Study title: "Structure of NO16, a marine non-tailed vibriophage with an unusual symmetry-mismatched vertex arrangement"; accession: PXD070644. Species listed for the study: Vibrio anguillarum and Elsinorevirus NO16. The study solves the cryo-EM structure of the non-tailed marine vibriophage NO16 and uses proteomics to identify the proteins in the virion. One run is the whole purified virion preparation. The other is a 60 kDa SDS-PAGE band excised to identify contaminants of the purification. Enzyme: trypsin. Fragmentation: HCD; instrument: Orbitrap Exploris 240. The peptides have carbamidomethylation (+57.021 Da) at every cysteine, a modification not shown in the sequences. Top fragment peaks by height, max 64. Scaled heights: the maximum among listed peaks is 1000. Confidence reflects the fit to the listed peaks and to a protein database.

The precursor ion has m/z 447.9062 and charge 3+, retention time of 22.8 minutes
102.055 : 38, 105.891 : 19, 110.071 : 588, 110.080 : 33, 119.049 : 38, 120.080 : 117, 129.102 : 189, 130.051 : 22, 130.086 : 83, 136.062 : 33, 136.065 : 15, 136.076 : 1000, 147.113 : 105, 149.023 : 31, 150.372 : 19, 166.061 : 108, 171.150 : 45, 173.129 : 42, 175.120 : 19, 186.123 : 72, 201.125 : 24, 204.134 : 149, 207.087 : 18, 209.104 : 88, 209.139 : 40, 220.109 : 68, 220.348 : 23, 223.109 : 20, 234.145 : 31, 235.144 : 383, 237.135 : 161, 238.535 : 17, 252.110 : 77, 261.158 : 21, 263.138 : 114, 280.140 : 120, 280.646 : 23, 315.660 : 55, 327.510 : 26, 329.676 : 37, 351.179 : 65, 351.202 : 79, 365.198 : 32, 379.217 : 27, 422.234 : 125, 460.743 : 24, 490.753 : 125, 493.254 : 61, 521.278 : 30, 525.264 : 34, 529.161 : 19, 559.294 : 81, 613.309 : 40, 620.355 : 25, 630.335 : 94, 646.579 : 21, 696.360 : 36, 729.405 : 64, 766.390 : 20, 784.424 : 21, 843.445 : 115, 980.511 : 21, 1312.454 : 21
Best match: YVVHNVAHAFGK
Probability correct: 99%
Modifications: none
Explained intensity: 78%
Order taken from the database: Y1-V2
What each peak is:
immonium H	110.071
immonium F	120.080
y1-H2O	129.102
y1-NH3	130.086
immonium Y	136.076
y1	147.113
y2-H2O	186.123
y2	204.134
internal-AH	209.104
internal-VH-CO	209.139
a2	235.144
internal-VH	237.135
internal-HN	252.110
b2	263.138
internal-AHA	280.140
internal-VHN	351.179
y3	351.202
y4	422.234
b8 2+	460.743
y9 2+	490.753
y5	559.294
b5	613.309
y6	630.335
y7	729.405
b7-NH3	766.390
y8	843.445
y9	980.511